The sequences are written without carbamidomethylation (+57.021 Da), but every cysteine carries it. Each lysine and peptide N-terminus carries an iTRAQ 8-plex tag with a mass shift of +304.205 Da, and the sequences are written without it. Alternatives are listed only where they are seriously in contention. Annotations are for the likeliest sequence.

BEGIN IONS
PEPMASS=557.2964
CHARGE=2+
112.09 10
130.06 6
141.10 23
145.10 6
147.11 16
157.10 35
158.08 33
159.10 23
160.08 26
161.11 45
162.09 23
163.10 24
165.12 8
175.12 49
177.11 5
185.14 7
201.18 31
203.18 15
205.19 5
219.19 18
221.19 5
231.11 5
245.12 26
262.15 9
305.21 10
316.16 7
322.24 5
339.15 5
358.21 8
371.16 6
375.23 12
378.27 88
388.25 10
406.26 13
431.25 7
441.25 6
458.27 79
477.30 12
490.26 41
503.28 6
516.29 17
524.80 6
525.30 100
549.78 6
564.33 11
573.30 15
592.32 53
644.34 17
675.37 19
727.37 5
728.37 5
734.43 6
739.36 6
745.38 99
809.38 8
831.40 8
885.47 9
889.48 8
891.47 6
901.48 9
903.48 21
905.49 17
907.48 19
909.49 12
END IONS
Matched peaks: y(1) +R = 175.12; y(2) +S = 262.15; y(3) +L = 375.23; b(1) +T = 406.26; b(2) +A = 477.30; b(3) +D = 592.32; b(4) +M(ox) = 739.36; y(2)-NH3 = 245.12; y(3)-NH3 = 358.21; y(4)-CH4SO = 458.27; y(5)-CH4SO = 573.30; y(6)-CH4SO = 644.34; a(1) = 378.27; a(3) = 564.33; parent-CH4SO++ = 525.30; immonium R-NH3 = 112.09; intact tag = 305.21
Putative peptide: TADM(ox)LSR
Conf.: 99%
Modifications: oxidation on M4 | Precursor error: -1.8 ppm | Protein: Aminotransferase (PHATRDRAFT_45701, B7FYK5) | Position in protein: 402-408 | Species: Phaeodactylum tricornutum | Order not fixed by the main ion series: none

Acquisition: The origin of the sample is Phaeodactylum tricornutum. The sample: material: cells. Digestion protease: trypsin. Instrument for these spectra: LTQ Orbitrap Velos.